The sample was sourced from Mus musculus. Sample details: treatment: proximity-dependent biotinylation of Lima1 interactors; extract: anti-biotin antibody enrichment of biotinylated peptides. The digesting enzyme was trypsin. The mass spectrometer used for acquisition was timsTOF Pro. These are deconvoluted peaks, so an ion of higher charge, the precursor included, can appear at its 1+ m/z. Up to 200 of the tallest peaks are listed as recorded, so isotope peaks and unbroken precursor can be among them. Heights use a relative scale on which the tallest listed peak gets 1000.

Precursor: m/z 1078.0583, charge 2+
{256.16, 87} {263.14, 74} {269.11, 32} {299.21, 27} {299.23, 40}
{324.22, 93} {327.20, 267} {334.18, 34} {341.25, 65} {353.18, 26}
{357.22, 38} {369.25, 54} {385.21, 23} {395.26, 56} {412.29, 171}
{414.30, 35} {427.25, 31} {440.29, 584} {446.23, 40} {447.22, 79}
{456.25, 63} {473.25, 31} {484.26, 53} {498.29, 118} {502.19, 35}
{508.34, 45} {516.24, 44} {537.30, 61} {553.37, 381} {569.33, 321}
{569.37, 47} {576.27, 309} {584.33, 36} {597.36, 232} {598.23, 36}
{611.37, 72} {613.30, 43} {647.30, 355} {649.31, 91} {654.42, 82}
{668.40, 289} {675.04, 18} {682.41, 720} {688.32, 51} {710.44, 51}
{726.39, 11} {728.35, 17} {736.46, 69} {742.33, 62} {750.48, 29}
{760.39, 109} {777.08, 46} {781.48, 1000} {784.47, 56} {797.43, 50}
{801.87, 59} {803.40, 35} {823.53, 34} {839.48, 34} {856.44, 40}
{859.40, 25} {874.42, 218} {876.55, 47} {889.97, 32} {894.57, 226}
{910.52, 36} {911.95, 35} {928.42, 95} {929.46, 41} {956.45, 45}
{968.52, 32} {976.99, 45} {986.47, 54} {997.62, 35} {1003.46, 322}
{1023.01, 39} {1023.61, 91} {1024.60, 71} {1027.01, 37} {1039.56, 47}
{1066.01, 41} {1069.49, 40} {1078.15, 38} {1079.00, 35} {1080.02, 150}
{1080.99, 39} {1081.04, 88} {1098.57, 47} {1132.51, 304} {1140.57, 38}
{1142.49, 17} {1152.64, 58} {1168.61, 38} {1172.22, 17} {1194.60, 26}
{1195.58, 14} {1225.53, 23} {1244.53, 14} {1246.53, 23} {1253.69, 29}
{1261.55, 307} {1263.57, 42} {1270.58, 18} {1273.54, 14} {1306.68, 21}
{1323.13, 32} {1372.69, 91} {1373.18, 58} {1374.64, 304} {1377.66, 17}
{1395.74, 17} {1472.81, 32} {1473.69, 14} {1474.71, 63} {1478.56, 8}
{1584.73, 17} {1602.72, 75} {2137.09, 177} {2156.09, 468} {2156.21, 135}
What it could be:
1. IAIAALEVLEEENLAENADK: 99%
Formula: C93H155N23O35
Calculated mass: 2154.1056 Da
Explained intensity: 55%
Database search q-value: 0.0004
Observed mass: 2154.102 Da
Order not fixed by the main ion series: I1-I3, N17-K20
Marked peaks:
781.48  b8
682.41  b7
440.29  b5
553.37  b6
647.30  y6
1003.46  y9
576.27  y5
1261.55  y11
1132.51  y10
1374.64  y12
327.20  internal-AIAA
894.57  b9
874.42  y8
412.29  a5
760.39  y7
1023.61  b10
256.16  internal-AIA
654.42  a7
447.22  y4
1602.72  y14
801.87  y14^2
1152.64  b11
369.25  b4
876.55  b9-18
976.99  y18-18^2
929.46  y17^2
1584.73  y14-18
1395.74  b13
728.35  y13-18^2
1244.53  y11-17
1473.69  y13